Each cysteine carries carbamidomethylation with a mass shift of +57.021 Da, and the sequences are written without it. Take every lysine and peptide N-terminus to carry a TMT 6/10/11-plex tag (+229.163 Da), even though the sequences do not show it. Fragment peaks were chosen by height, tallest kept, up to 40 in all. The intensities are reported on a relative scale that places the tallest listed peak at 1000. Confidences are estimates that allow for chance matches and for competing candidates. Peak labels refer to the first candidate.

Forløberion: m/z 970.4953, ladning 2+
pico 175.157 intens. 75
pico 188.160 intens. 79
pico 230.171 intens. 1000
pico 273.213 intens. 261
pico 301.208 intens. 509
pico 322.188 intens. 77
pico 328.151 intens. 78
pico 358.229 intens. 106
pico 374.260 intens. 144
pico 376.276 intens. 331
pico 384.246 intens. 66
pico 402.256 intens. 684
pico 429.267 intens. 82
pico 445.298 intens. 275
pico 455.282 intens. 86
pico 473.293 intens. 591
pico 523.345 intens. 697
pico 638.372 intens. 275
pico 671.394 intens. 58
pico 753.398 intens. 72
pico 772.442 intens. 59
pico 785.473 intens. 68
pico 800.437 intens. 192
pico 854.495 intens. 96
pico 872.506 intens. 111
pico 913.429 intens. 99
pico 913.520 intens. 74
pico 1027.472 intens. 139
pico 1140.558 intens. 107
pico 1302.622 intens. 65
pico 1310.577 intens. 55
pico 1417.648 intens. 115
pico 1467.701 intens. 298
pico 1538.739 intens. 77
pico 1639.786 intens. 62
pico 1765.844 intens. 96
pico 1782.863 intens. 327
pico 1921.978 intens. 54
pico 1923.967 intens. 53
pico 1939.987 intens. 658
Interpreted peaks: {"230.17": "tag ion", "523.35": "y2+", "402.26": "b2+", "1939.99": "p+", "473.29": "b3+", "301.21": "b1+", "376.28": "y1+", "1467.70": "y10+", "638.37": "y3+", "445.30": "a3+", "273.21": "a1+", "800.44": "b6+", "374.26": "a2+", "1027.47": "y6+", "1417.65": "b11+", "1140.56": "y7+", "913.43": "y5+", "455.28": "b3-H2O+", "328.15": "int(PTE)", "1538.74": "y11+", "913.52": "b7+", "753.40": "y4+", "384.25": "b2-H2O+", "1302.62": "b10+", "1639.79": "y12+", "772.44": "a6+", "671.39": "b5+"}
Peptide call: ATAPTELNCDDFK
Estimated probability: 0.99
Modifications: only the fixed ones
Calculated mass: 1938.9763 Da
Intensity explained: 85%
Backbone bonds with an ion: 11 of 12
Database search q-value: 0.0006
Protein match: Serine protease inhibitor Kazal-type 5 (SPINK5, Q9NQ38)
Residues: 89-101
Observed mass: 1938.976 Da

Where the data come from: The biological source of the sample is Homo sapiens. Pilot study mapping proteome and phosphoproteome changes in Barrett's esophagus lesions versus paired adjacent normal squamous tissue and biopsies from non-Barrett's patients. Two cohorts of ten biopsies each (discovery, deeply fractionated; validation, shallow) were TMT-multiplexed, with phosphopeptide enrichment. Sample details: material: esophageal biopsy; multiplexed: Barrett's esophagus, paired adjacent normal and non-Barrett's control biopsies. Enzymatic digestion was performed using trypsin. The mass spectrometer was Q Exactive HF-X. These are deconvoluted peaks, so an ion of higher charge, the precursor included, can appear at its 1+ m/z.